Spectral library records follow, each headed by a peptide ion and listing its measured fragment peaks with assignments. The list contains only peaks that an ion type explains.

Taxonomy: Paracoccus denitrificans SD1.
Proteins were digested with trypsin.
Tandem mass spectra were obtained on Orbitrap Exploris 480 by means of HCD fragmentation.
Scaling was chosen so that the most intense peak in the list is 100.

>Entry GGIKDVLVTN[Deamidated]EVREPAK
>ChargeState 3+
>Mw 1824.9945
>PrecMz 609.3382
M/Z	I(rel)	Annotation
683.409	100	b7
1044.531	98	y9
129.102	95	y1-H2O
943.483	68	y8
522.770	57	y9²⁺
570.324	57	b6
414.732	45	y7²⁺
782.477	35	b8
147.113	33	y1
130.086	31	y1-NH3
735.892	29	y13²⁺
699.412	26	y6
315.202	26	y3
471.256	25	b5
799.938	24	y14²⁺
828.457	24	y7
472.246	23	y8²⁺
533.629	21	y14³⁺
1143.604	18	y10
628.844	16	y11²⁺
756.410	16	b14²⁺
572.308	14	y10²⁺
215.102	14	internal-DV
350.211	14	y6²⁺
328.186	14	internal-DVL
603.340	13	parent-H2O³⁺
201.123	13	y2-NH3
456.280	12	internal-IKDV
678.380	12	y12²⁺
840.445	11	b16²⁺
213.159	11	internal-VL
185.165	10	internal-VL-CO
442.267	10	b9²⁺
1026.526	9	y9-H2O
Confidence in the match: firm

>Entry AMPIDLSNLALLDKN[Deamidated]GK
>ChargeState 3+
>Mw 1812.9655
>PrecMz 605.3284
M/Z	I(rel)	Annotation
183.149	100	internal-PI-CO
175.090	100	a2
701.382	68	y13²⁺
537.969	67	y15³⁺
788.451	63	y7
806.450	59	y15²⁺
326.171	54	internal-PID
859.487	49	y8
675.367	47	y6
640.329	43	internal-PIDLSN
319.161	42	y3
562.283	39	y5
204.134	36	y2
757.923	35	y14²⁺
211.144	33	internal-PI
203.085	31	b2
447.257	29	y4
1173.644	21	y11
1401.757	18	y13
129.103	16	y1-H2O
439.256	15	internal-PIDL
587.327	14	y11²⁺
1086.617	13	y10
797.945	13	y15-NH3²⁺
338.187	12	y6²⁺
229.118	12	internal-ID
201.123	12	internal-LS
643.868	11	y12²⁺
394.730	11	y7²⁺
972.573	11	y9
770.441	11	y7-H2O
797.448	10	y15-H2O²⁺
1286.737	10	y12
Confidence in the match: firm